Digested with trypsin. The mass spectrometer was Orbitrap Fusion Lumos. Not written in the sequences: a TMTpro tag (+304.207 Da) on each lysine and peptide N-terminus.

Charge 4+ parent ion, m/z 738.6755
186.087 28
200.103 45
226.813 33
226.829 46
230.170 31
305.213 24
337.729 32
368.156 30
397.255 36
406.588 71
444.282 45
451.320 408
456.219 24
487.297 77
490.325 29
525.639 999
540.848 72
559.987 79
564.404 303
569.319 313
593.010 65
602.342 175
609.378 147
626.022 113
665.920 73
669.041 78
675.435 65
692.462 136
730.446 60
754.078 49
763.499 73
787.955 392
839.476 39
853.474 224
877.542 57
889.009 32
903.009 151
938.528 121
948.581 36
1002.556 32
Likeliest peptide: KIETHLEDMVAQANAQLK
Confidence in the match: near certain, 99%
Modified residues: only the fixed ones
Elemental formula: C111[13C]21H222N28[15N]6O38S
Precursor error: -0.1 ppm
Intensity explained: 90%
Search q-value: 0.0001
Neutral mass: 2950.673 Da
Stretches of unproven order: K1-E3
Interpreted peaks: {"451.320": "y1", "564.404": "y2", "692.462": "y3", "763.499": "y4", "877.542": "y5", "948.581": "y6", "490.325": "b3^2", "540.848": "b4^2", "609.378": "b5^2", "406.588": "b5^3", "665.920": "b6^2", "444.282": "b6^3", "730.446": "b7^2", "487.297": "b7^3", "787.955": "b8^2", "525.639": "b8^3", "853.474": "b9^2", "569.319": "b9^3", "903.009": "b10^2", "602.342": "b10^3", "938.528": "b11^2", "626.022": "b11^3", "1002.556": "b12^2", "754.078": "b15^3", "675.435": "y3-NH3", "186.087": "internal AN", "200.103": "internal AQ", "368.156": "internal ETH", "305.213": "whole tag"}